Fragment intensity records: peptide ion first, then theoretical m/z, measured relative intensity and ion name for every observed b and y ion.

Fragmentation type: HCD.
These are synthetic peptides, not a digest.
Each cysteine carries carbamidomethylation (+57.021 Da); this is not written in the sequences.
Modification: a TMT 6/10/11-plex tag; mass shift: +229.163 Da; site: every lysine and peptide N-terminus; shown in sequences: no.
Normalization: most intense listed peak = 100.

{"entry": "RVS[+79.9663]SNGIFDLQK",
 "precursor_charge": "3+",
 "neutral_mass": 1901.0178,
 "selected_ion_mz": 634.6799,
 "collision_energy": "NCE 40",
 "mz": [193.639, 243.174, 309.213, 326.673, 376.276, 386.271, 427.210, 455.721, 504.334, 512.263, 617.418, 643.311, 732.445, 879.514, 1049.619],
 "rel": [15, 2, 1, 2, 100, 11, 13, 20, 63, 7, 45, 8, 32, 28, 3],
 "label": ["b1++", "b2++", "y3++", "b3++", "y1", "b1", "b5++", "b6++", "y2", "b7++", "y3", "b9++", "y4", "y5", "y7"]}

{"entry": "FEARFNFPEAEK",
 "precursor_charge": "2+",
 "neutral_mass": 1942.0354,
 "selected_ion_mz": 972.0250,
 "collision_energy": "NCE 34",
 "mz": [376.276, 377.239, 505.318, 506.281, 576.355, 683.869, 684.351, 705.398, 719.388, 733.419, 784.391, 802.451, 949.519, 994.531, 1063.562, 1141.599, 1210.631, 1367.695, 1438.732, 1567.774],
 "rel": [99, 10, 21, 15, 48, 6, 13, 10, 100, 12, 11, 52, 34, 8, 8, 15, 15, 16, 7, 9],
 "label": ["y1", "b1", "y2", "b2", "y3", "y9++", "b9++", "y4", "y10++", "b4", "b11++", "y5", "y6", "b6", "y7", "b7", "y8", "b9", "b10", "b11"]}

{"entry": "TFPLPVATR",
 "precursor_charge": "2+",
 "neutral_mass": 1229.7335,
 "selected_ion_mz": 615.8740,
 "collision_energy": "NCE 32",
 "mz": [175.119, 276.167, 331.218, 478.286, 543.325, 575.339, 656.409, 688.423, 753.462, 884.544, 900.530, 955.581, 1056.629],
 "rel": [51, 3, 44, 63, 18, 4, 5, 79, 100, 29, 63, 21, 38],
 "label": ["y1", "y2", "b1", "b2", "y5", "b3", "y6", "b4", "y7", "b6", "y8", "b7", "b8"]}

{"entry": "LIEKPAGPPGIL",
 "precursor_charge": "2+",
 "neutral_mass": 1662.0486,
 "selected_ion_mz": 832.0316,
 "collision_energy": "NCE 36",
 "mz": [132.102, 245.186, 343.254, 399.260, 456.338, 496.313, 553.334, 555.868, 584.379, 585.381, 632.905, 681.431, 709.942, 721.424, 766.484, 942.639, 1078.682, 1110.729, 1167.750, 1207.725],
 "rel": [4, 4, 47, 12, 23, 51, 5, 39, 100, 25, 34, 4, 98, 21, 44, 25, 5, 12, 21, 8],
 "label": ["y1", "y2", "b1", "y4", "b2", "y5", "y6", "b6++", "b7++", "b3", "b8++", "b9++", "b10++", "y8", "b11++", "b4", "y9", "b6", "b7", "y10"]}

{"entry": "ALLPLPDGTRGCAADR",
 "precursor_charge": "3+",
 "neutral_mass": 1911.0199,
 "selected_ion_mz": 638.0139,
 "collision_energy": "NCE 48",
 "mz": [175.119, 290.146, 301.207, 361.183, 403.190, 414.291, 432.220, 482.225, 527.375, 588.265, 592.251, 624.428, 649.272, 693.333, 737.512],
 "rel": [70, 3, 71, 4, 2, 100, 6, 28, 79, 3, 4, 4, 19, 2, 3],
 "label": ["y1", "y2", "b1", "y3", "y7++", "b2", "y4", "y9++", "b3", "y11++", "y5", "b4", "y6", "y13++", "b5"]}

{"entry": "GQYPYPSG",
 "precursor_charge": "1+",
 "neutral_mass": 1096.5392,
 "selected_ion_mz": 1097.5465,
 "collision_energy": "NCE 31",
 "mz": [260.124, 287.192, 415.250, 423.187, 520.240, 578.314, 675.366, 683.304, 838.430, 1022.514],
 "rel": [24, 10, 56, 4, 5, 100, 14, 6, 63, 5],
 "label": ["y3", "b1", "b2", "y4", "y5", "b3", "b4", "y6", "b5", "b7"]}